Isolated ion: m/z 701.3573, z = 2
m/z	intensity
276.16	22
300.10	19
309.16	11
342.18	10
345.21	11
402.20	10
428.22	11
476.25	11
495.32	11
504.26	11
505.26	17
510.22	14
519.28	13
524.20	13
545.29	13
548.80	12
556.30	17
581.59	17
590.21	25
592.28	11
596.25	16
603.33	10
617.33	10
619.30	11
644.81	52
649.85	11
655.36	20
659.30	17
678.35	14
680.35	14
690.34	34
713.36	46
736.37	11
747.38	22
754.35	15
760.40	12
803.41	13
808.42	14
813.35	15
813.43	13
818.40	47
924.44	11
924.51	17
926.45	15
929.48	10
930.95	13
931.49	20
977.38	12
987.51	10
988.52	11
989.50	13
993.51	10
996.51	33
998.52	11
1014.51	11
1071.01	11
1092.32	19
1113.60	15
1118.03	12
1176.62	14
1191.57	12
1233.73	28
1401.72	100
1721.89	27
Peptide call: IPEMLQAEIDSR (confidence 99%)
Molecular formula: C59H100N16O21S; Calculated mass: 1400.6970 Da; Mass error: +2.2 ppm; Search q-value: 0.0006; Protein match: Rho guanine nucleotide exchange factor 11 (ARHGEF11, O15085); Location: 379-390; Neutral mass: 1400.700 Da
Ion assignments: y11^2+ = 644.81, y7 = 818.40, y6 = 690.34, y8 = 931.49, y10 = 1191.57, y5 = 619.30

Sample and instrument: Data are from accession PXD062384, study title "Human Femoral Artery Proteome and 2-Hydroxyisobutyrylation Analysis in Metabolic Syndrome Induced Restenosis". organism=Homo sapiens. The peptides come from proteins digested with trypsin. Measured on timsTOF Pro. Fragments with a clear isotope pattern were recalculated as singly charged ions.